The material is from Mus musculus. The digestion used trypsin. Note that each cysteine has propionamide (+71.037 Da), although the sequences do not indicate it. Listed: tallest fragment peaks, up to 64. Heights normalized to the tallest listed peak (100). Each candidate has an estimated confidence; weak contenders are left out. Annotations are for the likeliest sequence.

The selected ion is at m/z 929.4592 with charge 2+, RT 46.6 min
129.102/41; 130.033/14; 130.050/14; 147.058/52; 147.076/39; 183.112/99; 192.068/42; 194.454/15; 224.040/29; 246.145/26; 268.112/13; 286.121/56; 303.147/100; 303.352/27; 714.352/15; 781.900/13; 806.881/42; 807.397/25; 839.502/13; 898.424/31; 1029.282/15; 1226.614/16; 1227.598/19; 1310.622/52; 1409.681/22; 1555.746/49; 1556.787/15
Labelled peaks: 130.050 y1-NH3; 147.058 a1; 147.076 y1; 246.145 y2; 286.121 b2-NH3; 303.147 b2; 714.352 b6; 806.881 b14 2+; 898.424 y8; 1226.614 b10; 1227.598 y11-H2O; 1409.681 b12-NH3; 1555.746 y14
Likeliest peptide: CKPVNTFVHESLADVQ, 90%
Monoisotopic mass: 1856.9091 Da
Explained intensity: 54%
Bonds covered: 6 of 15
Taxon: Bos taurus
Observed mass: 1856.904 Da
Specificity: one end was not made by the enzyme